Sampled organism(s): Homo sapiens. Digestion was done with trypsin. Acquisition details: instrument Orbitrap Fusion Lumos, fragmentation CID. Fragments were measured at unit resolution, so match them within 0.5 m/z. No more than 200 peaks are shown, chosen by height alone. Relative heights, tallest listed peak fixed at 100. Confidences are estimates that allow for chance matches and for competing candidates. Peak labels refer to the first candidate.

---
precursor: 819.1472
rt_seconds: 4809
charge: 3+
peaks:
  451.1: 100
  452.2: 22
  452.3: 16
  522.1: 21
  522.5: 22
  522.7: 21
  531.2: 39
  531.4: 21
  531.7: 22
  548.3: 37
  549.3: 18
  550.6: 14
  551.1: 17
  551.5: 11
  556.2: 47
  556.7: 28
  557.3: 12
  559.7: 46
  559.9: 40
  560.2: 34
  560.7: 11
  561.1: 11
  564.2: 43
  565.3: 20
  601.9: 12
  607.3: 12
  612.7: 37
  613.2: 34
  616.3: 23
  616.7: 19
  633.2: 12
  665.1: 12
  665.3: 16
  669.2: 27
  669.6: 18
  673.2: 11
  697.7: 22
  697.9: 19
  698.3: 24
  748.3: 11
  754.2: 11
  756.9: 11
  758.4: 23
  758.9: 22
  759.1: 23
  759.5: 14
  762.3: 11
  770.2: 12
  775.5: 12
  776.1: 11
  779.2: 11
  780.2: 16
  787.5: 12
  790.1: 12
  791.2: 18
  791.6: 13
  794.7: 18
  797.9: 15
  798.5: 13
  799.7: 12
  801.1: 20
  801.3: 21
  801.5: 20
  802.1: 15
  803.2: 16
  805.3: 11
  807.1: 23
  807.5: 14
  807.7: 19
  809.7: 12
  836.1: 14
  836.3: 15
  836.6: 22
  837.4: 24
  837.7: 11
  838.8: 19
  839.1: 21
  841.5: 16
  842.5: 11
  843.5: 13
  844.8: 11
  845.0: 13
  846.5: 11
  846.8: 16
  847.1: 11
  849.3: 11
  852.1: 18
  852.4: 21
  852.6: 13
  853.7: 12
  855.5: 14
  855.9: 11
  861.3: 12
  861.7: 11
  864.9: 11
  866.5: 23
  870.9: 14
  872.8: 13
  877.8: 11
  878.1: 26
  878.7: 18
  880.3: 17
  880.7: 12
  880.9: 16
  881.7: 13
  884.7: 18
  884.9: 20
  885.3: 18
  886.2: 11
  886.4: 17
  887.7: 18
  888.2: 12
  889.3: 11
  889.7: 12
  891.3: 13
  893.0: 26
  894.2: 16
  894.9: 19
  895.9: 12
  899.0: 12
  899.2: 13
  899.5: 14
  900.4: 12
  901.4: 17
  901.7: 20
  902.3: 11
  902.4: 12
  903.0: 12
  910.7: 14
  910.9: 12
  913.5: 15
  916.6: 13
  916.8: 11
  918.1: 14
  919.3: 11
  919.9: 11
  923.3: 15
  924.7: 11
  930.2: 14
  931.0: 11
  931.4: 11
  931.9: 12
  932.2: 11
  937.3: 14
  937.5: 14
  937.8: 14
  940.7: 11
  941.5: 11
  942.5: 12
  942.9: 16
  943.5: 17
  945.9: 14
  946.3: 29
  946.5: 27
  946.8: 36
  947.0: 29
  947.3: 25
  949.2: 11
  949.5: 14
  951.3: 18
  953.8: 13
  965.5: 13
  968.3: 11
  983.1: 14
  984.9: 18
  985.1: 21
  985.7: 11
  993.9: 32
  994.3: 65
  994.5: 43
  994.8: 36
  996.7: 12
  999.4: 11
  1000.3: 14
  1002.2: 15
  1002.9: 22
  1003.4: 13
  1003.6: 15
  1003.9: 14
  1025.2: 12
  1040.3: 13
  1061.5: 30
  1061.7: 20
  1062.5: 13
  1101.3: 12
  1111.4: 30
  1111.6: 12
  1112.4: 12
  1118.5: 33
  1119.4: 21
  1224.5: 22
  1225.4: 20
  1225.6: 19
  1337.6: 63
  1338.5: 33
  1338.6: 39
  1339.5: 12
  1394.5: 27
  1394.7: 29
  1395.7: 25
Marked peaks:
451.1  y1+ +K[TMTpro]
564.2  y2+ +I
665.3  y3+ +T
836.3  y5+ +GN
1061.5  y7+ +PQ
531.2  y7++
1118.5  y8+ +G
559.7  y8++
1111.4  b6+
556.2  b6++
1224.5  b7+ +I
612.7  b7++
1337.6  b8+ +L
1394.7  b9+ +G
697.9  b9++
946.8  b14++
565.3  y2+ isotope
1119.4  y8+ isotope
1225.4  b7+ isotope
1338.5  b8+ isotope
1395.7  b9+ isotope
Rank 1: [TMTpro]-FNFVGK[GG]ILGPQGNTIK[TMTpro]
Certainty: 0.90
Chemical formula: C101[13C]14H185N25[15N]4O29
Precursor error: -1.9 ppm
Matched intensity: 20%
Bonds covered: 8 of 15
Organism: Homo sapiens
Precursor neutral mass: 2454.420 Da